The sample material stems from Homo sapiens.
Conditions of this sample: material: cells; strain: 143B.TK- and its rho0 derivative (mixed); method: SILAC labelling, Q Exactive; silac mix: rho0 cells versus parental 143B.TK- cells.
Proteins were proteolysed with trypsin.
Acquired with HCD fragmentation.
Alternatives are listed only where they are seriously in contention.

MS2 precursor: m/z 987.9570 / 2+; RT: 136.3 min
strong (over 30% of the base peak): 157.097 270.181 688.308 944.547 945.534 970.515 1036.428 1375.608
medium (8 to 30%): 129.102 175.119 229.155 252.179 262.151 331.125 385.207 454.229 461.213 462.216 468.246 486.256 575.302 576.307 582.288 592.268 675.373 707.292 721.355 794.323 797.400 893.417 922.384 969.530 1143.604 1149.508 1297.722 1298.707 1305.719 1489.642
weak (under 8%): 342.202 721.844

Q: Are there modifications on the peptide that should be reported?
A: Yes, modified as follows: carbamylation on the N-terminus.

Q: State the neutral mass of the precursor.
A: Taking the proton mass 1.00728 off the m/z and then multiplying by 2 gives 1973.899 Da.

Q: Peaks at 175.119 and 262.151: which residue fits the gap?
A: The residue matching the gap of 87.032 is serine (S), residue mass 87.032.

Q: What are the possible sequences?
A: (carb)-LLDTNPEINQSDSQDSR
ID confidence: high, 99%

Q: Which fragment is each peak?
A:
mz,ion
1375.608,y12+
1036.428,y9+
157.097,b1+
688.308,y12++
270.181,b2+
385.207,b3+
1149.508,y10+
468.246,b4-H2O+
262.151,y2+
129.102,a1+
175.119,y1+
486.256,b4+
794.323,y7+
454.229,int(NPEI)
582.288,b5-H2O+
1489.642,y13+
922.384,y8+
592.268,y5+
707.292,y6+
331.125,int(DTN)